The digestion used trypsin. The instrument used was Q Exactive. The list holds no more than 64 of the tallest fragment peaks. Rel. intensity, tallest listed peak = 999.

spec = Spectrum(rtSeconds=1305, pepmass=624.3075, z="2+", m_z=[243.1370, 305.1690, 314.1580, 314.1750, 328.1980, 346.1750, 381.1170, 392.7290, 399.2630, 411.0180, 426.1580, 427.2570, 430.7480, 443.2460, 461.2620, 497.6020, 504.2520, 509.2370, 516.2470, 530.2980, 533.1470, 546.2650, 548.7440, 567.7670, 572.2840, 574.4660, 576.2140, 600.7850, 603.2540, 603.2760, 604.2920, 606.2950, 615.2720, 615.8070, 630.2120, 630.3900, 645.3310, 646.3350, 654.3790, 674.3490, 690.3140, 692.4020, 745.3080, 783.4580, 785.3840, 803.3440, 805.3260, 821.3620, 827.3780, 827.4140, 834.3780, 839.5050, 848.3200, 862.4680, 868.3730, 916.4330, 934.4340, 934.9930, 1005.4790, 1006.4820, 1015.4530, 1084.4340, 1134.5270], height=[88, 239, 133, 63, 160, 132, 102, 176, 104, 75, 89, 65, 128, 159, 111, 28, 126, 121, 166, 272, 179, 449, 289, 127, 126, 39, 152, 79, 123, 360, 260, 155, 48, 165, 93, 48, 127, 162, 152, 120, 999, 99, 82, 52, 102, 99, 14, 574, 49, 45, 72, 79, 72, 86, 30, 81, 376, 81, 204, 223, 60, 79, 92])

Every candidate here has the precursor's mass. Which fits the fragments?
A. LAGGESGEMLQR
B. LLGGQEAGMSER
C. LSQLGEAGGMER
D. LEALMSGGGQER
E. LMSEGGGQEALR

Answer: D
The b and y ion matches total 3 for A, 2 for B, 2 for C, 11 for D and 3 for E.

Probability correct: 0.99
Labelled peaks:
* 243.1370 = b2
* 314.1750 = b3
* 399.2630 = a4
* 427.2570 = b4
* 546.2650 = y5
* 567.7670 = y11++
* 645.3310 = b6
* 690.3140 = y7
* 803.3440 = y8-H2O
* 821.3620 = y8
* 916.4330 = y9-H2O
* 934.4340 = y9
* 1005.4790 = y10
* 1006.4820 = y10 iso1
* 1134.5270 = y11